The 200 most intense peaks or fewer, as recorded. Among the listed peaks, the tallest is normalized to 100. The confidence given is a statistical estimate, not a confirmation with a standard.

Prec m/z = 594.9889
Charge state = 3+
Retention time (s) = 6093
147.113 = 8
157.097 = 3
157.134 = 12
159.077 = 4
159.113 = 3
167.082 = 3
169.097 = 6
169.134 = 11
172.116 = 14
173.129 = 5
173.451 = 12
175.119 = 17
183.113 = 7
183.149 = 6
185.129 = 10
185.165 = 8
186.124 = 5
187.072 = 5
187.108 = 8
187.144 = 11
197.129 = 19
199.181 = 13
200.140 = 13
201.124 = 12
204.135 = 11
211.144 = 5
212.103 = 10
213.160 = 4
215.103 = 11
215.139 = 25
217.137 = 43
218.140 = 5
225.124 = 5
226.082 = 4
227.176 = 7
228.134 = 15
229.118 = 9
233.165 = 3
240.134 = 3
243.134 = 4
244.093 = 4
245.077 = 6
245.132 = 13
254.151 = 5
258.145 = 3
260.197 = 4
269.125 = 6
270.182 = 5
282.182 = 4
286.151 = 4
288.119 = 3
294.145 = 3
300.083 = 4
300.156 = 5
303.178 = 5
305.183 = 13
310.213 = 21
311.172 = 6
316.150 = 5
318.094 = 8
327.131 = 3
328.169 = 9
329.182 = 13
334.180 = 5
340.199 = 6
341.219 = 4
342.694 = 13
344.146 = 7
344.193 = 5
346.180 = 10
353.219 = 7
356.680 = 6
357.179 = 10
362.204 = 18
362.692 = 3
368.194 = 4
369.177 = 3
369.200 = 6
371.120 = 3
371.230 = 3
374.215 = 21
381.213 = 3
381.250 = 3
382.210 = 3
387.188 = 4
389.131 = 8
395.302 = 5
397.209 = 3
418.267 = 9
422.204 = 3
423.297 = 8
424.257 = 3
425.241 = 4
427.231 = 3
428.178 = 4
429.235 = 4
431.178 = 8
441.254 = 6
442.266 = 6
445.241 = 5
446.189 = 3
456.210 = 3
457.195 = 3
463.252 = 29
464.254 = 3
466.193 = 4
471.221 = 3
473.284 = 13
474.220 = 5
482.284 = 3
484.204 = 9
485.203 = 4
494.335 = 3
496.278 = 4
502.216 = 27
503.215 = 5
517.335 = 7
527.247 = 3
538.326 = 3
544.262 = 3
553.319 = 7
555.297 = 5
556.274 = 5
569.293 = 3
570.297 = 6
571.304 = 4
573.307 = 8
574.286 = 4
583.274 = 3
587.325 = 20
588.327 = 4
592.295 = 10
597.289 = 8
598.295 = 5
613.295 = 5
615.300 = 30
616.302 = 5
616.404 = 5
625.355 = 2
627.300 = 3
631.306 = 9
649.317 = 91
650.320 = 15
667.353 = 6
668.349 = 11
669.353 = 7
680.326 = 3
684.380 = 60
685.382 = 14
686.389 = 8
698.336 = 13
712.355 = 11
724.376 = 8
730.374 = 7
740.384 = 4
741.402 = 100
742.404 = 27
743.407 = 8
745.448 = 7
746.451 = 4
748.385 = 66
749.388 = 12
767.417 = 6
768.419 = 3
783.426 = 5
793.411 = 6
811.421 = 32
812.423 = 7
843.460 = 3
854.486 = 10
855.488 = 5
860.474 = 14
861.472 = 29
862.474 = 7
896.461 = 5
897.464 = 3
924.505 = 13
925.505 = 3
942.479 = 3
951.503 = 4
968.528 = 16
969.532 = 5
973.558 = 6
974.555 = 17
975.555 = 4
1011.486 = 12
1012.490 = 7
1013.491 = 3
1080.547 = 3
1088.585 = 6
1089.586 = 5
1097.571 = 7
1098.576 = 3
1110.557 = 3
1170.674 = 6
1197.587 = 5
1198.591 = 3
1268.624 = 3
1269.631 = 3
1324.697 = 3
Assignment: MITINLENIGPNVAQR
Chance of being right: 99%
Formula: C76H131N23O24S
Monoisotopic mass: 1781.9458 Da
Error: -0.5 ppm
Matched intensity: 31%
Cleavages seen: 14 of 15
Source protein: Cell division protein SepF (HMPREF0397_0207, D5RAH2)
Observed mass: 1781.945 Da
Residues whose order the peaks leave open: M1-I2
Ions assigned: 175.119 is y1+, 217.137 is a2+, 218.140 is a2+ iso1, 245.132 is b2+, 269.125 is GPN internal, 286.151 is y2-NH3+, 303.178 is y2+, 311.172 is PNV internal, 328.169 is b3-H2O+, 329.182 is TIN internal, 334.180 is y6-NH3++, 341.219 is INL internal, 342.694 is y6++, 346.180 is b3+, 357.179 is NLE internal, 362.692 is y7-NH3++, 368.194 is GPNV internal, 374.215 is y3+, 382.210 is NIGP internal, 441.254 is b4-H2O+, 442.266 is ITIN internal, 471.221 is NLEN internal, 473.284 is y4+, 555.297 is b5-H2O+, 570.297 is y5-NH3+, 571.304 is y5-NH3+ iso1, 573.307 is b5+, 587.325 is y5+, 588.327 is y5+ iso1, 667.353 is y6-NH3+, 684.380 is y6+, 685.382 is y6+ iso1, 686.389 is y6+ iso2, 724.376 is y7-NH3+, 741.402 is y7+, 742.404 is y7+ iso1, 743.407 is y7+ iso2, 854.486 is y8+, 855.488 is y8+ iso1, 951.503 is y9-NH3+, 968.528 is y9+, 969.532 is y9+ iso1, 1080.547 is y10-NH3+, 1097.571 is y10+, 1098.576 is y10+ iso1, 1324.697 is y12+
Probable co-eluting peptide: IADSDLPVLIVGETGTGK, charge 3, m/z 595.66; its peaks: 147.113 is y1+, 185.129 is b2+, 204.135 is y2+, 300.156 is b3+, 305.183 is y3+, 362.204 is y4+, 387.188 is b4+, 463.252 is y5+, 502.216 is b5+, 592.295 is y6+, 615.300 is b6+, 649.317 is y7+, 712.355 is b7+, 748.385 is y8+, 811.421 is b8+, 861.472 is y9+, 924.505 is b9+, 974.555 is y10+, 1170.674 is y12+

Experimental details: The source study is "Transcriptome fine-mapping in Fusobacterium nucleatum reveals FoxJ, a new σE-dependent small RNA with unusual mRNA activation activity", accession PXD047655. This one is from Fusobacterium nucleatum subsp. nucleatum ATCC 23726. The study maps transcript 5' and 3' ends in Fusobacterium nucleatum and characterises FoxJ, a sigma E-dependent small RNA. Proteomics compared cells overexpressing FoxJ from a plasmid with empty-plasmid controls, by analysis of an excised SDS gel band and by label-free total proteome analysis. Conditions of this sample: strain: ATCC 23726; material: cells; genome: NZ_CP028109.1. Protease for the digest: trypsin. Setup: Orbitrap Fusion, HCD.